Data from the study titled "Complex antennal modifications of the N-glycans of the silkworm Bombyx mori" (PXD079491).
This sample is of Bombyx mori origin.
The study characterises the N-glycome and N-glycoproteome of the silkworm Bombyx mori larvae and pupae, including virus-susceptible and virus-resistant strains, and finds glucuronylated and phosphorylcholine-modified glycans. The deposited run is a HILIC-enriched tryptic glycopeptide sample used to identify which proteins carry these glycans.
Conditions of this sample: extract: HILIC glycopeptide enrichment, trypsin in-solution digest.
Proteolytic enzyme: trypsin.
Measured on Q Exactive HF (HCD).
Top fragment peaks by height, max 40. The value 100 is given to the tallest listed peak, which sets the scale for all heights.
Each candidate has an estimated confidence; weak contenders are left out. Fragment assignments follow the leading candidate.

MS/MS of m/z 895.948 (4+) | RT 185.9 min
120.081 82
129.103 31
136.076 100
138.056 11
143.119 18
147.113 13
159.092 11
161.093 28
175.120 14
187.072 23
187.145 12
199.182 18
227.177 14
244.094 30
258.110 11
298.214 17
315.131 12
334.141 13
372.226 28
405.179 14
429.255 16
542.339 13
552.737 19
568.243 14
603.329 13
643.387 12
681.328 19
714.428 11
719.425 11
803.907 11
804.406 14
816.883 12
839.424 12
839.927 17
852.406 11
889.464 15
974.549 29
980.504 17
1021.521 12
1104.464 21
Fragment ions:
immonium Y 136.08
immonium F 120.08
int. NE 244.09
y9 974.55
y3 372.23
b2 187.07
b6 681.33
y16(2+)+i 839.93
y15(2+)+i 804.41
b5 568.24
b4 405.18
int. PSAPHI 603.33
b3 334.14
int. ANE 315.13
y16(2+) 839.42
y6 719.43
y15(2+) 803.91
Best hit: GEFAYIGPDGVTYAVTYVANEGGFQPSAPHIPK[Carbamidomethyl]A [very weak, 35%]; else none of these [moderate, 65%]
Observed mass: 3579.763 Da